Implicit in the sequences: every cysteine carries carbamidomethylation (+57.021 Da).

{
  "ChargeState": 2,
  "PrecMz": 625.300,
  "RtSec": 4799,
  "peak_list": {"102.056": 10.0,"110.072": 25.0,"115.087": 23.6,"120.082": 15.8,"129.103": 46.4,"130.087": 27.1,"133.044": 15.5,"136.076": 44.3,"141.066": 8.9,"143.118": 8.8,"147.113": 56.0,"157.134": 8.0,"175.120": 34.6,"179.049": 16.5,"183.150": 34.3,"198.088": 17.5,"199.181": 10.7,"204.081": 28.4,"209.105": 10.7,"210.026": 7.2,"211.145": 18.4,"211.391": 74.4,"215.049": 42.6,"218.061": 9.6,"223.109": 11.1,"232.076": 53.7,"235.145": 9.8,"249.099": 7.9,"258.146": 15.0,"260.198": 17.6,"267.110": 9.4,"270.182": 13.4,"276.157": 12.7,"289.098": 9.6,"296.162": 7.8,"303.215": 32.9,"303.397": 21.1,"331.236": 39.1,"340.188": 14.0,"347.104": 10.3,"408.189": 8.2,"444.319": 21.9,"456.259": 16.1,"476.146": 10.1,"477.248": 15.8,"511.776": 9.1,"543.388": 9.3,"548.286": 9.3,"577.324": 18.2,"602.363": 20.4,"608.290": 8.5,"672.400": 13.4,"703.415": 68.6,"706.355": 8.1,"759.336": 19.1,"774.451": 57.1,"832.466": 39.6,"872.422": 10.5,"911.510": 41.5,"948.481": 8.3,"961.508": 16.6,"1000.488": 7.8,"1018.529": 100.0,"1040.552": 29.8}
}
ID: ACGEECVIAIK
Confidence: 0.99
Alternative assignments: nothing close
Modifications: only the fixed ones; Bonds covered: 9 of 10; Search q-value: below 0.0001; From protein: Eukaryotic translation initiation factor 5A (eEF5, Q9GU68); Residues: 142-152; Organism: Drosophila melanogaster
Matched peaks: 147.113 [y1], 260.198 [y2], 331.236 [y3], 444.319 [y4], 543.388 [y5], 703.415 [y6], 832.466 [y7], 961.508 [y8], 1018.529 [y9], 232.076 [b2], 289.098 [b3], 129.103 [y1-18], 130.087 [y1-17], 204.081 [a2], 347.104 [internal-CGE], 476.146 [internal-CGEE], 102.056 [imm(E)], 133.044 [imm(C(cam))]

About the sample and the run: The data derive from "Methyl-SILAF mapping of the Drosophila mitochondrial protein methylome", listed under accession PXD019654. In terms of species, the sample is from Drosophila melanogaster. The protein sample was treated with trypsin for digestion. Which fragmentation method? HCD.